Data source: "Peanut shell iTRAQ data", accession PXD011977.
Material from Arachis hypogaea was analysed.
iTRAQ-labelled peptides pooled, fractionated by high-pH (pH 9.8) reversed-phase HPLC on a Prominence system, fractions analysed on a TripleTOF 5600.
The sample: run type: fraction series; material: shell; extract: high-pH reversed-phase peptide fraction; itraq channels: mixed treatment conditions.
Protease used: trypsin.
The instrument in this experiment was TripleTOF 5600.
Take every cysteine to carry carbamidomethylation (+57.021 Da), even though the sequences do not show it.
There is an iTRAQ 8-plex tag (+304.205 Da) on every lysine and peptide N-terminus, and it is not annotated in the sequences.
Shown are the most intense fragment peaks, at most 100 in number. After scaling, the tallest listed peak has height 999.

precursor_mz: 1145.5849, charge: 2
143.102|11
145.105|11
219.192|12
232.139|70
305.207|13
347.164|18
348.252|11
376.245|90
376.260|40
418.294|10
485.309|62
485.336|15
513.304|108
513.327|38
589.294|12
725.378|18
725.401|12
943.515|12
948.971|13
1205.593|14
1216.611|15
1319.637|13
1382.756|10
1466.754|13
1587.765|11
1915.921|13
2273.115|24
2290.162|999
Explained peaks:
y2+: 232.139
y3+: 347.164
a1+: 348.252
b1+: 376.245
a2+: 485.309
b2+: 513.304
y5+: 589.294
b4+: 725.378
y8+: 943.515
y10+: 1205.593
b8+: 1216.611
y11+: 1319.637
Hits:
* AHPDVFNMMLQILEDGR (confidence 99%)
Intensity explained: 26%